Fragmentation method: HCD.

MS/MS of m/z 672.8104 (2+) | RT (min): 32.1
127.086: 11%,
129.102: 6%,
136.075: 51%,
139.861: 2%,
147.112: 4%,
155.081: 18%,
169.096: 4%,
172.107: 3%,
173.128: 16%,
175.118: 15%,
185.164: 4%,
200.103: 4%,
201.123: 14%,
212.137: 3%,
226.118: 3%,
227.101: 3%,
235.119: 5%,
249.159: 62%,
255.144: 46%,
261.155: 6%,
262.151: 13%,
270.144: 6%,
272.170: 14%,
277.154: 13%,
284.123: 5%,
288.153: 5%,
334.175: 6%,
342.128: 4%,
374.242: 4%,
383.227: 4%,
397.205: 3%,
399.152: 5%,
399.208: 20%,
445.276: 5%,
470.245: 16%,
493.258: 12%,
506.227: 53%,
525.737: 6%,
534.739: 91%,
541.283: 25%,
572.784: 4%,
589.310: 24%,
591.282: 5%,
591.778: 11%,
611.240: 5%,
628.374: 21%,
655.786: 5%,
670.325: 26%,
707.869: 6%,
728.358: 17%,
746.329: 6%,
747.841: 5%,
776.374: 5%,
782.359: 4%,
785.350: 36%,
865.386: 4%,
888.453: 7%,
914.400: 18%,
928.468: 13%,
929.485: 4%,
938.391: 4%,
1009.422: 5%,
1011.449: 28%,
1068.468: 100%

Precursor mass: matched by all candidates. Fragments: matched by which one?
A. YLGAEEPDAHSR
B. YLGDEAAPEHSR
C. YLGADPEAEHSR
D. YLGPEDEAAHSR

YLGPEDEAAHSR, listed as D.

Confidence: 99%
Explained peaks: int(GP-CO) (127.086) | imm Y (136.075) | int(GP) (155.081) | y1 (175.118) | int(PE) (227.101) | a2 (249.159) | y2 (262.151) | b2 (277.154) | int(GPE) (284.123) | b3 (334.175) | int(PED) (342.128) | int(LGPE) (397.205) | int(GPED) (399.152) | y3 (399.208) | y4 (470.245) | y9(2+) (506.227) | y10-H2O(2+) (525.737) | y10(2+) (534.739) | y5 (541.283) | y11(2+) (591.282) | y6 (670.325) | y7 (785.350) | y8 (914.400) | y9 (1011.449) | y10 (1068.468)